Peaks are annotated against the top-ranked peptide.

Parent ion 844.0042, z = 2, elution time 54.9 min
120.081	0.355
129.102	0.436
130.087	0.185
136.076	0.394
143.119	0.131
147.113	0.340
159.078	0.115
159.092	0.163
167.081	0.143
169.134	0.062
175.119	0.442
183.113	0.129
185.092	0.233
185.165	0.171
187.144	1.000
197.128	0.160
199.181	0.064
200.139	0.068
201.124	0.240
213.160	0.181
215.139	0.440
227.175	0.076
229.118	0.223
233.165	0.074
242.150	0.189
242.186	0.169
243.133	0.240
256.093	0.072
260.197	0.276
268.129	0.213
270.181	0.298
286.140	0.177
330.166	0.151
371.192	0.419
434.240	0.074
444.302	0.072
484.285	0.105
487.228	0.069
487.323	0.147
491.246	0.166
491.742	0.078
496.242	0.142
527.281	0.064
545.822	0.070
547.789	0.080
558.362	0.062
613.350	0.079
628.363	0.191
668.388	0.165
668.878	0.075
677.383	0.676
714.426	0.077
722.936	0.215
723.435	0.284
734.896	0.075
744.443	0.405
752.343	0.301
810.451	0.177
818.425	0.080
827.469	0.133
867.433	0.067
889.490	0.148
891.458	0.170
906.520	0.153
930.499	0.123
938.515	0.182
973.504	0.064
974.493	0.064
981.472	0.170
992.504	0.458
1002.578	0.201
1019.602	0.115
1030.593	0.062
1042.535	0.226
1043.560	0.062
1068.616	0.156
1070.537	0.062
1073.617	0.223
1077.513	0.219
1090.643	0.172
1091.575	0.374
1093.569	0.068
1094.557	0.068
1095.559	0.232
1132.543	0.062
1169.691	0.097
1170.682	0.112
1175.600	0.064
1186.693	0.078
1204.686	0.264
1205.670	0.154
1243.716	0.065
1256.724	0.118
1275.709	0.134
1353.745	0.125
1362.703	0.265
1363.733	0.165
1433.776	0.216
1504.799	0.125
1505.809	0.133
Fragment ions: 175.119 = y1 +R; 444.302 = y3 +IR; 906.520 = y7; 1019.602 = y8 +L; 1090.643 = y9 +A; 545.822 = y9++; 722.936 = y12++ +QLL; 243.133 = b2 +LE; 371.192 = b3 +Q; 484.285 = b4 +L; 668.388 = b6 +LA; 1243.716 = b11; 889.490 = y7-NH3; 1002.578 = y8-NH3; 1073.617 = y9-NH3; 1186.693 = y10-NH3; 714.426 = y12-NH3++; 215.139 = a2; 136.076 = immonium Y; 723.435 = y12++ isotope
Potential peptides:
1. LEQLLALYVAEIRR, probability 0.99
Elemental formula: C77H131N21O21; Calculated monoisotopic mass: 1685.9828 Da; Share of listed intensity explained: 23%; Bonds covered: 8 of 13; Source protein: Death domain-associated protein 6 (DAXX, Q9UER7); Residues: 191-204; Measured neutral mass: 1685.994 Da

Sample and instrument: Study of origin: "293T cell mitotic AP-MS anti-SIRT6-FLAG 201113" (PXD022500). Source organism: Homo sapiens. Experimental condition: strain: HEK293T; material: cells; treatment: paclitaxel (mitotic arrest); time: mitosis; medium: DMEM with 10% fetal bovine serum; extract: anti-FLAG immunoprecipitation, in-gel digest. Digest: trypsin. The peptide ions were fragmented by HCD; the mass spectrometer was Q Exactive HF.